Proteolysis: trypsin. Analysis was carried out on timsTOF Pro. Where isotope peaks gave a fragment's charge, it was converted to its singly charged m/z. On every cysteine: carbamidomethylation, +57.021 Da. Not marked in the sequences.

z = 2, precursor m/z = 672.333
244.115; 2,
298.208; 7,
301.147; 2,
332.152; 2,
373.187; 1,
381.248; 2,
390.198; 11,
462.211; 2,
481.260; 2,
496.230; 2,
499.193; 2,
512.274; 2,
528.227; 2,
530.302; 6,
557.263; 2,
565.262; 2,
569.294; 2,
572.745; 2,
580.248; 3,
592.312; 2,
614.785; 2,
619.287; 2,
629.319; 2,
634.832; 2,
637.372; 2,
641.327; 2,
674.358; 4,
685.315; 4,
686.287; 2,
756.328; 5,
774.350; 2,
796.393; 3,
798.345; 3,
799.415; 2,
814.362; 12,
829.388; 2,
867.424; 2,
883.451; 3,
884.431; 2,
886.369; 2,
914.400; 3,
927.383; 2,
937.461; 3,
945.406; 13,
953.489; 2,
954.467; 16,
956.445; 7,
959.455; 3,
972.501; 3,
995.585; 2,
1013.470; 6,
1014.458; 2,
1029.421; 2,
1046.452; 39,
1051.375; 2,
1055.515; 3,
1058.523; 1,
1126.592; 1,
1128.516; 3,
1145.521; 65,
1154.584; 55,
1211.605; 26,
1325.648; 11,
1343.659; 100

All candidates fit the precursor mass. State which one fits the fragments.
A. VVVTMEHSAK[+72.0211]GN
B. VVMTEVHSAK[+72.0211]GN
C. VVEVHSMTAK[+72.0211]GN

VVVTMEHSAK[+72.0211]GN, labeled A.

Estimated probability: 90%
Peaks accounted for: b3+ 298.208, b4-H2O+ 381.248, y3+ 390.198, int(TMEH) 499.193, b5+ 530.302, b6-H2O+ 641.327, y6+ 685.315, b7+ 796.393, y7+ 814.362, y8-H2O+ 927.383, y8+ 945.406, b9+ 954.467, y9-NH3+ 1029.421, y9+ 1046.452, a10+ 1126.592, y10-NH3+ 1128.516, y10+ 1145.521, b10+ 1154.584, b11+ 1211.605, precursor+ 1343.659